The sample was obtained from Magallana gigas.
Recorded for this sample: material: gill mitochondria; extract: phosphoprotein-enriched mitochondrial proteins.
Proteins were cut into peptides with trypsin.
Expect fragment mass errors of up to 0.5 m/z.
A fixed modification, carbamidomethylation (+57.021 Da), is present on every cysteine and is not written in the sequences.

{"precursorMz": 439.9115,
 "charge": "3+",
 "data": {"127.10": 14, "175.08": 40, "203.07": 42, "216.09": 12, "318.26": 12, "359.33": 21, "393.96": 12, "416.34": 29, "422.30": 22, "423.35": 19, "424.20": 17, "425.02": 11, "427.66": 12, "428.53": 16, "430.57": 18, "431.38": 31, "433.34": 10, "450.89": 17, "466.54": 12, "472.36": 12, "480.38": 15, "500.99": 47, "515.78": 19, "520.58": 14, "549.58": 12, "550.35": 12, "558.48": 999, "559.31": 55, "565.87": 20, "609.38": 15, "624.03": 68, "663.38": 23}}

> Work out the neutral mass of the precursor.
The neutral mass is 1316.713 Da, from (m/z − 1.00728) × 3.

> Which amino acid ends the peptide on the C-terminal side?
R, that is, arginine.

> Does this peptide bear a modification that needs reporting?
None.

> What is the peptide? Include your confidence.
AMDITADKIALR (99%)

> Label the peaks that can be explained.
203.07 (b2) | 359.33 (y3) | 416.34 (y11+++) | 431.38 (b4) | 500.99 (y9++) | 558.48 (y10++) | 624.03 (y11++)

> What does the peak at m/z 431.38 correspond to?
The ion at m/z 431.38 is b4, corresponding to the first 4 residues (AMDI), charge 1+.

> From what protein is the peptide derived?
Apoptosis-inducing factor 3 (CGI_10006300, K1QFI3), residues 528 to 539; the same sequence is also encoded elsewhere (other genes: 4).

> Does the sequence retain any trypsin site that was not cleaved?
Total missed: 1 (after K8).

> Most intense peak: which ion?
The ion y10++ gives the peak at m/z 558.48; it corresponds to the last 10 residues (DITADKIALR), charge 2+.